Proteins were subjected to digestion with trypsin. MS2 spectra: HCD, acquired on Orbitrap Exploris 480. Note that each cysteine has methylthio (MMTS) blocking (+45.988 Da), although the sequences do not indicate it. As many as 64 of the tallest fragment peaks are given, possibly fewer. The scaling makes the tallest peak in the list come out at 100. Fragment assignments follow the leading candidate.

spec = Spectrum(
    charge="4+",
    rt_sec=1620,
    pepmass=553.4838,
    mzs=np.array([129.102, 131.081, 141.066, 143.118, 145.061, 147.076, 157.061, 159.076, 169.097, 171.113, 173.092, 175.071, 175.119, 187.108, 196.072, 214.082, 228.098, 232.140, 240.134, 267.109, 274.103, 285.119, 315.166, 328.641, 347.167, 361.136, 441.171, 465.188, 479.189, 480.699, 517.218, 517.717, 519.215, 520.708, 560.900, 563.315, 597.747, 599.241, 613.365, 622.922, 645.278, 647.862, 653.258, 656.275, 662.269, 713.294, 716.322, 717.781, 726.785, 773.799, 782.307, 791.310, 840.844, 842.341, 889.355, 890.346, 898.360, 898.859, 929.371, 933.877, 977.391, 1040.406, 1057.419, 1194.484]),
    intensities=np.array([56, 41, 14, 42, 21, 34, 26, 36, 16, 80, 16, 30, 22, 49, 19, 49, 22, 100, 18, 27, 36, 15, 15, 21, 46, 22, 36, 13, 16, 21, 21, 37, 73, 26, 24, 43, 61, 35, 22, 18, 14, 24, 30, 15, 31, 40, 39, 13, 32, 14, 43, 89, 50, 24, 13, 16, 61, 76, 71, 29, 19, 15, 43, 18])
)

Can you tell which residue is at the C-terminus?
Residue: arginine (R).

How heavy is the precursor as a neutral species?
The m/z less the proton mass (1.00728), all multiplied by 4, is 2209.906 Da.

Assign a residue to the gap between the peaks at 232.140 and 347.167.
Observed 115.027, residue mass 115.027, matched to aspartate (D).

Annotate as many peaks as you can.
y1+ +R 175.119
y2+ +G 232.140
y3+ +D 347.167
y5+ +GD 519.215
y6+ +H 656.275
y6++ 328.641
y7+ +G 713.294
y8+ +E 842.341
y9+ +S 929.371
y9++ 465.188
y10+ +Q 1057.419
y11+ +H 1194.484
y11++ 597.747
y12++ +E 662.269
y13++ +E 726.785
y14++ +E 791.310
y15++ +V 840.844
y15+++ 560.900
y16++ +D 898.360
y16+++ 599.241
y17++ +A 933.877
y17+++ 622.922
y18++ +S 977.391
b2+ +LG 171.113
y10-NH3+ 1040.406
y10-NH3++ 520.708
y12-H2O++ 653.258
y13-H2O++ 717.781
y14-H2O++ 782.307
y16-H2O++ 889.355
b3-H2O+ 240.134
a2+ 143.118
internal SA-CO 131.081
internal SA-H2O 141.066
internal GS 145.061
internal SS-CO 147.076
internal SS-H2O 157.061
internal SA 159.076
internal SS 175.071
internal EH 267.109
internal SAD 274.103
internal SSAD 361.136
y16++ 13C 898.859

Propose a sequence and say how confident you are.
  LGSSADVEEEHQSEGHGDDGR (0.99)

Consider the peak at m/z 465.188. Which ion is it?
Peak m/z 465.188 -> y9++: the last 9 residues (SEGHGDDGR), charge 2+.

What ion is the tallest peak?
The ion y2+ accounts for m/z 232.140: the last 2 residues (GR), charge 1+.